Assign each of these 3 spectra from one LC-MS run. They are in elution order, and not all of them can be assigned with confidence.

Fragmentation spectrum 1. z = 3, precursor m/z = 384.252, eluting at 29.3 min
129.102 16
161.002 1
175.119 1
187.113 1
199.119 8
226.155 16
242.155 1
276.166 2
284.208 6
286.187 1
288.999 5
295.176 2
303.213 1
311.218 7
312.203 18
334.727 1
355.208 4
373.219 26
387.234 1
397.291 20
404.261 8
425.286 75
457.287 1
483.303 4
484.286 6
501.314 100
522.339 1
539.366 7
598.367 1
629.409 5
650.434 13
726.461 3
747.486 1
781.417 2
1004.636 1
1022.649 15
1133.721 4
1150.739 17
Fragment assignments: no assignments
Proposed sequence: none found

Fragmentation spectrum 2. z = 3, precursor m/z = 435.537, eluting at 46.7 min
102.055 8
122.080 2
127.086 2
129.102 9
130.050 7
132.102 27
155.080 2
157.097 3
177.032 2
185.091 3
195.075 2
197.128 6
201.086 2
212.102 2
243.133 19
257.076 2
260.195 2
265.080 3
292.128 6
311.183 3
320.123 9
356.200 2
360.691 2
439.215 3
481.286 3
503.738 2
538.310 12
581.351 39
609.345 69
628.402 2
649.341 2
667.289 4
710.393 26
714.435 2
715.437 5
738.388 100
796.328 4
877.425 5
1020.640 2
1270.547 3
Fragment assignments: no assignments
Proposed sequence: no reliable match

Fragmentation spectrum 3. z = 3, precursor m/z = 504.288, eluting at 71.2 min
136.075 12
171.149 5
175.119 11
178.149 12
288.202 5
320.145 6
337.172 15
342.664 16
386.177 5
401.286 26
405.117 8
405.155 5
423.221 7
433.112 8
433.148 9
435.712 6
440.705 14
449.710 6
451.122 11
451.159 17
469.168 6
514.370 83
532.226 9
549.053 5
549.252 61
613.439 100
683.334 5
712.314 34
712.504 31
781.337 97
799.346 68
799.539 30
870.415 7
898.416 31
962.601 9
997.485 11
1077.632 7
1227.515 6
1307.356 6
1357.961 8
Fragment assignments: 175.12 (y(1)), 288.20 (y(2)), 401.29 (y(3)), 514.37 (y(4)), 613.44 (y(5)), 870.42 (a(8)), 898.42 (b(8)), 997.49 (b(9))
Proposed sequence: SELPLDDQVILLR
Assignment confidence: 0.90
Lower-ranked matches: none close

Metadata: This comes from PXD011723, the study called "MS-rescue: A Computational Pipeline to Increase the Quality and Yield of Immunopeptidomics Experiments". Source organism: Homo sapiens. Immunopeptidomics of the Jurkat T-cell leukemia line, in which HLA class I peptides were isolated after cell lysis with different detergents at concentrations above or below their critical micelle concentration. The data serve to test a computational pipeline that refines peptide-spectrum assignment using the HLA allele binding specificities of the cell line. There was no protease digestion in this experiment. Source instrument: Orbitrap Fusion Lumos.